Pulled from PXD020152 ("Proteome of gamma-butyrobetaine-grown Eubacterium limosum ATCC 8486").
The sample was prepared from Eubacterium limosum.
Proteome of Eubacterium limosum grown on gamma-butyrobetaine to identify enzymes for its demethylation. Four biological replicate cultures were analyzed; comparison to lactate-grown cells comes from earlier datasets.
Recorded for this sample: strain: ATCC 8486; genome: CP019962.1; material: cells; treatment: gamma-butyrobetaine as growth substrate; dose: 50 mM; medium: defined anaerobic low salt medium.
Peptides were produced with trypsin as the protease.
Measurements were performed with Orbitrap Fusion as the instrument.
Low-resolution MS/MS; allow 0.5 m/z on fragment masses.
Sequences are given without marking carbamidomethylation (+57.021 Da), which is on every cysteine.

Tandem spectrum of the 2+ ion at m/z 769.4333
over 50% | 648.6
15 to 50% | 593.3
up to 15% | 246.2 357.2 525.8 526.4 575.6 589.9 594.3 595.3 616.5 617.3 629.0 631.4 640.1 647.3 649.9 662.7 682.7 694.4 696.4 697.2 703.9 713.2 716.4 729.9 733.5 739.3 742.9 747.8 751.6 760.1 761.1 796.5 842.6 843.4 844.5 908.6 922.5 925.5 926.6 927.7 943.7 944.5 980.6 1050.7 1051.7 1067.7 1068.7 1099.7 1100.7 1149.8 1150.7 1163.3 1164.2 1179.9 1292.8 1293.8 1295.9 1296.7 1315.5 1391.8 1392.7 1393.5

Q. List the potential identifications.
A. IEPVTRPELQEVK
Conf.: 0.95
Alternative assignments: none found

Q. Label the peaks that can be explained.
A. 246.2 [y2 +VK]; 616.5 [y5 +LQE]; 842.6 [y7 +PE]; 1099.7 [y9 +TR]; 1295.9 [y11 +PV]; 648.6 [y11 2+]; 713.2 [y12 2+ +E]; 696.4 [b6]; 922.5 [b8 +PE]; 1292.8 [b11 +LQE]; 1391.8 [b12 +V]; 760.1 [precursor-H2O 2+]; 697.2 [b6 iso1]; 1100.7 [y9 iso1]; 1293.8 [b11 iso1]; 1296.7 [y11 iso1]; 1392.7 [b12 iso1]

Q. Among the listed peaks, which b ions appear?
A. b6, b8, b11 and b12.

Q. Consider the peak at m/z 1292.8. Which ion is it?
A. The peak at m/z 1292.8 comes from b11, that is, the first 11 residues (IEPVTRPELQE), charge 1+.

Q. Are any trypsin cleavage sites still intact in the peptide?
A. It has none.